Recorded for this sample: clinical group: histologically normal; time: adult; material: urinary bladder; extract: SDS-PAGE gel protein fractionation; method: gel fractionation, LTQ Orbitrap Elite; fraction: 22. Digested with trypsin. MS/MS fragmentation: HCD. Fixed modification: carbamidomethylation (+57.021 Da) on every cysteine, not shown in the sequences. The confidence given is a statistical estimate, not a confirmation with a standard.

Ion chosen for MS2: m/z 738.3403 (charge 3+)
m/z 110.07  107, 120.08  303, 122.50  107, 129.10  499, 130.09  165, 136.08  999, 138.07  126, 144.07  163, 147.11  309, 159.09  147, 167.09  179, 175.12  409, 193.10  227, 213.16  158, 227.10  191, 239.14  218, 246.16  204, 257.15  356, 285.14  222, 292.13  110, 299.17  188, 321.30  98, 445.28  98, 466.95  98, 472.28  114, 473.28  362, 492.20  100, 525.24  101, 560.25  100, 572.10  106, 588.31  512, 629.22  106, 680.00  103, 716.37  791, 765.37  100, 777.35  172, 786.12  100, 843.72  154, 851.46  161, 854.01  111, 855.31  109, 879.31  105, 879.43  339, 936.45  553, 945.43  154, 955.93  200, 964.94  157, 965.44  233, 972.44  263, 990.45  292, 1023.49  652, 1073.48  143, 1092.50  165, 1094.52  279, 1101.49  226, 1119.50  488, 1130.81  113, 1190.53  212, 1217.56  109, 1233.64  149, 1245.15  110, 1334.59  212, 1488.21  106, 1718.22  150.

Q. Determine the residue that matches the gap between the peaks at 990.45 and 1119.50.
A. The interval measures 129.05 and matches glutamate (E), residue mass 129.04.

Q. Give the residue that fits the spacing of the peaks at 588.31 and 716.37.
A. The observed gap, 128.06, agrees with the residue mass of glutamine (Q), 128.06.

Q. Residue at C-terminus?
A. Arginine [R].

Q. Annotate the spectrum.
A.
mz,ion
175.12,y1
246.16,y2
473.28,y4
588.31,y5
716.37,y6
879.43,y7
936.45,y8
1023.49,y9
1094.52,y10
964.94,y17²⁺
285.14,b2
990.45,b8
1119.50,b9
560.25,b9²⁺
1190.53,b10
1334.59,b12
955.93,y17-H2O²⁺
972.44,b8-H2O
144.07,a1
257.15,a2
292.13,int(YQ)
299.17,int(NIA)
120.08,immonium F
136.08,immonium Y
965.44,y17²⁺ 13C

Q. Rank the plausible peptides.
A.
* (+42.01)-ELEDRFASEASGYQDNIAR - 99%

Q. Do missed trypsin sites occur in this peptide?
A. 1 left uncut: after R5.